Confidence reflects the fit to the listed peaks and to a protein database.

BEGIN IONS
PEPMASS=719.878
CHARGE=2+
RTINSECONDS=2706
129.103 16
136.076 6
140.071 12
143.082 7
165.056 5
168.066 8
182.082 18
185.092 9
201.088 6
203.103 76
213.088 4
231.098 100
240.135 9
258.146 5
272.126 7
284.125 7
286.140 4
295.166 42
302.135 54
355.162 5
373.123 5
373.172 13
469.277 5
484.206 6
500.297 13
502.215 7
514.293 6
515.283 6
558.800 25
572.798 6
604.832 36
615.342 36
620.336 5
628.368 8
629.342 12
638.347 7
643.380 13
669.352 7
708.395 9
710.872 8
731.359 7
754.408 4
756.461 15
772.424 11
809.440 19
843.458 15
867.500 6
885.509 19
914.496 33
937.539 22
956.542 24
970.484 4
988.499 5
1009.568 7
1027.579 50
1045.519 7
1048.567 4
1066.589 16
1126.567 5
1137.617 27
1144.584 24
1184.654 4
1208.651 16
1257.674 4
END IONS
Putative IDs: {"TEAAEKTKEGVLY": "99%"}
Modified residues: none; Molecular formula: C63H103N15O23; Theoretical neutral mass: 1437.7351 Da; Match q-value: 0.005; Precursor neutral mass: 1437.741 Da
Assignments:
* 136.076 = imm. Y
* 143.082 = internal AA
* 182.082 = y1
* 201.088 = internal EA
* 203.103 = a2
* 213.088 = b2-H2O
* 231.098 = b2
* 240.135 = internal EK-H2O
* 258.146 = internal EK
* 272.126 = internal EAA
* 284.125 = b3-H2O
* 286.140 = internal EGV
* 295.166 = y2
* 302.135 = b3
* 355.162 = b4-H2O
* 373.172 = b4
* 469.277 = y8++
* 484.206 = b5-H2O
* 502.215 = b5
* 572.798 = b11++
* 604.832 = y11++
* 620.336 = b12-H2O++
* 629.342 = b12++
* 669.352 = y12++
* 708.395 = y6
* 710.872 = prec-H2O++
* 731.359 = b7
* 809.440 = y7
* 937.539 = y8
* 970.484 = b9-H2O
* 988.499 = b9
* 1045.519 = b10
* 1048.567 = y9-H2O
* 1066.589 = y9
* 1137.617 = y10
* 1144.584 = b11
* 1208.651 = y11
* 1257.674 = b12

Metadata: This sample is of Homo sapiens origin. The sample: extract: MHC class I immunoprecipitated peptides. The peptides were measured without protease digestion. These spectra were measured on orbitrap.